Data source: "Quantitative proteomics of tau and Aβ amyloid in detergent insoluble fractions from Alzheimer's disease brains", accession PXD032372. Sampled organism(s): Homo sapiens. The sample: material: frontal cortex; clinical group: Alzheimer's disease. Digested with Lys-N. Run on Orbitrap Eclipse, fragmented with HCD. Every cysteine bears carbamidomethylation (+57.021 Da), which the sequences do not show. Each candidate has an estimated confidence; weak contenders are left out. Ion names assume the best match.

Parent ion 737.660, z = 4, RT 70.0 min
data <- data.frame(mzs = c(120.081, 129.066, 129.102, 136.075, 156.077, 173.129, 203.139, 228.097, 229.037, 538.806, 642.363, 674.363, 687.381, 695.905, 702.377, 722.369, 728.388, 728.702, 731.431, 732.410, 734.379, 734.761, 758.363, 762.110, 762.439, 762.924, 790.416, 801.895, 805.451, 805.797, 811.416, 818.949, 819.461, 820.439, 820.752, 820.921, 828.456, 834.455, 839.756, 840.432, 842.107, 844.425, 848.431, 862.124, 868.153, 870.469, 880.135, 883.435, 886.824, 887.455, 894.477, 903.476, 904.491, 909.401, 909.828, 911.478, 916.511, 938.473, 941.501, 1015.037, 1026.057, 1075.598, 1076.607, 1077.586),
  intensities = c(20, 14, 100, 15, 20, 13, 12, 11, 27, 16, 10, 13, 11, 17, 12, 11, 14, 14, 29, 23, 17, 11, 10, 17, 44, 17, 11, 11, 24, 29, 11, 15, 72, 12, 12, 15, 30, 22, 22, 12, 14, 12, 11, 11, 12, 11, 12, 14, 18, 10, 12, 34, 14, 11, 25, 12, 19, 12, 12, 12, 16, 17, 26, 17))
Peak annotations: b2 2+ at 129.102 | y2 at 203.139 | b13 2+ at 731.431 | b22 3+ at 762.110 | b22 3+ 13C at 762.439 | y18-NH3 2+ at 820.439 | b26 3+ at 886.824
Proposed sequence: KKELSDIAHRIVAPGKGILAADESTGSIA
How sure: weak